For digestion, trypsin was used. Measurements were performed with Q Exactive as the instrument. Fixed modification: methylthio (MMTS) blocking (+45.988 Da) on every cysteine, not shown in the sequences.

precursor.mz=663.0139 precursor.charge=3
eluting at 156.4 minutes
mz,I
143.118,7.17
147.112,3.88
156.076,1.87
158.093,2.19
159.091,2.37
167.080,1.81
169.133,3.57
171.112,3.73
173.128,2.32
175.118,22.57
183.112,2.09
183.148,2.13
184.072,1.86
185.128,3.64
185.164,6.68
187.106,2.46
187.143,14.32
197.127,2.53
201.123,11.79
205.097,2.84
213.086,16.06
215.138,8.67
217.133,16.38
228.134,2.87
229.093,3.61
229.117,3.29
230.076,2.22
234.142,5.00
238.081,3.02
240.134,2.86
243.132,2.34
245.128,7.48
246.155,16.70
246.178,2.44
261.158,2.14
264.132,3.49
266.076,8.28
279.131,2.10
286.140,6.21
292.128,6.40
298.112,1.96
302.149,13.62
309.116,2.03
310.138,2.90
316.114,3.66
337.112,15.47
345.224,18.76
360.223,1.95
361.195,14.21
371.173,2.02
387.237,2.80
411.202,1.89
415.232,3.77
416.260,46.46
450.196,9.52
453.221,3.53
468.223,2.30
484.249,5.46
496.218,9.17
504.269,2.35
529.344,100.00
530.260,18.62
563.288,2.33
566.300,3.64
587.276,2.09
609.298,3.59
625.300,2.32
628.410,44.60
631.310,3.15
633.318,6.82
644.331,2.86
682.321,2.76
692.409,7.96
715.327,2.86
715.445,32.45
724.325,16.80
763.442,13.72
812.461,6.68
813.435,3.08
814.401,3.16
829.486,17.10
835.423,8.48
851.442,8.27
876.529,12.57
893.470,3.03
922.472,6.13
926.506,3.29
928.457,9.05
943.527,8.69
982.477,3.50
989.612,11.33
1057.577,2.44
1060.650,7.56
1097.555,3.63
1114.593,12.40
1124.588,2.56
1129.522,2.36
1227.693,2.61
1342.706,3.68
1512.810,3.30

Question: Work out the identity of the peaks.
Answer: {"y1": 175.118, "y2": 246.155, "y3": 345.224, "y4": 416.260, "y5": 529.344, "y6": 628.410, "y7": 715.445, "y8": 829.486, "y9": 943.527, "y10": 1057.577, "y11": 1114.593, "y13": 1342.706, "y15": 1512.810, "y1-17": 158.093, "y8-17": 812.461, "y9-17": 926.506, "b2-18": 213.086, "b3-18": 310.138, "GL-28 internal": 143.118, "GL internal": 171.112, "LA internal": 185.128, "SV internal": 187.106, "LD-28 internal": 201.123, "FG internal": 205.097, "PF-28 internal": 217.133, "NN internal": 229.093, "LD internal": 229.117, "PF internal": 245.128, "GLD internal": 286.140, "PFG internal": 302.149, "PFGL internal": 415.232, "PFGLD internal": 530.260}

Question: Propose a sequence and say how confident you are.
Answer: (+42.01)-STPFGLDLGNNNSVLAVAR
Confidence: 99%
Also possible: none close

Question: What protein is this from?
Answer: Heat shock protein homolog SSE1 (SSE1, P32589), residues 2 to 20 (shared; other genes: 1).

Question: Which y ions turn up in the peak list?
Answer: y1, y2, y3, y4, y5, y6, y7, y8, y9, y10, y11, y13 and y15.

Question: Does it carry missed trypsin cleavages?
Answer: Count: 0.